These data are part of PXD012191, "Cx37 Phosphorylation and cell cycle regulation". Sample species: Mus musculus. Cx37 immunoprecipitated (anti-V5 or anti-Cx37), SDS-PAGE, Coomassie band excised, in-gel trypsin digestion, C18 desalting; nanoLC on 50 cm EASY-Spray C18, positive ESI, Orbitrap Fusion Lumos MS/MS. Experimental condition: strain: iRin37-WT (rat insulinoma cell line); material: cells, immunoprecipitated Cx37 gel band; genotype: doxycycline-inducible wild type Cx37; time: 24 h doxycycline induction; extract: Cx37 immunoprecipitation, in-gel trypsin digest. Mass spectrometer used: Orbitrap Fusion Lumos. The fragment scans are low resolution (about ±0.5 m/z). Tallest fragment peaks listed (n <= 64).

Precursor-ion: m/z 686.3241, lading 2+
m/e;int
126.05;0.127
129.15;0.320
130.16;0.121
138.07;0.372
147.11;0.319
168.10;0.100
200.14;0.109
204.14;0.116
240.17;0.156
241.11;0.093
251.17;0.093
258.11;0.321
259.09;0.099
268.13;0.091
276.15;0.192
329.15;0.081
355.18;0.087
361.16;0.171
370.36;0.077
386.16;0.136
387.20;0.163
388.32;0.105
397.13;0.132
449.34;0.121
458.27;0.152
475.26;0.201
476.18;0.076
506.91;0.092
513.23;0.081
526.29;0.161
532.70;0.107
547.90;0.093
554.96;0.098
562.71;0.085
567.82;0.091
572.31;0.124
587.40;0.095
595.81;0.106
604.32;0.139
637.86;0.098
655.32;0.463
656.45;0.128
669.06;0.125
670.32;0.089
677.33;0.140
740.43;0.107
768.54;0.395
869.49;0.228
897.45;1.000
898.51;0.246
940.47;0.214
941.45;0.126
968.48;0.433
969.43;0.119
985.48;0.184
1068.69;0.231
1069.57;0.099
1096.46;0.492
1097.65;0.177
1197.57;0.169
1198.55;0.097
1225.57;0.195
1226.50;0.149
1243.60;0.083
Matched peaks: 147.11 y1 +K | 276.15 y2 +E | 475.26 y4 +AQ | 604.32 y5 +E | 268.13 b2 +(-nh3)-QR | 397.13 b3 +E | 526.29 b4 +E | 655.32 b5 +E | 768.54 b6 +I | 897.45 b7 +E | 449.34 b7^2 | 968.48 b8 +A | 1096.46 b9 +Q | 1225.57 b10 +E | 129.15 y1-H2O | 387.20 y3-NH3 | 458.27 y4-NH3 | 1243.60 y10-NH3 | 251.17 b2-NH3 | 240.17 a2 | 740.43 a6 | 869.49 a7 | 940.47 a8 | 1197.57 a10 | 677.33 parent-H2O^2 | 476.18 y4 iso1 | 656.45 b5 iso1 | 898.51 b7 iso1 | 969.43 b8 iso1 | 1097.65 b9 iso1 | 1226.50 b10 iso1
Top hit: (-nh3)-QREEEIEAQEK (99%)
Mods: ammonia loss on the N-terminus; Formula: C56H90N16O24; Precursor error: +1.6 ppm; Share of listed intensity explained: 63%; Cleavages seen: 9 of 10; Protein: DnaJ homolog subfamily C member 8 (Dnajc8, Q6NZB0); Organism: Mus musculus; Neutral mass: 1370.634 Da; Stretches of unproven order: Q1-R2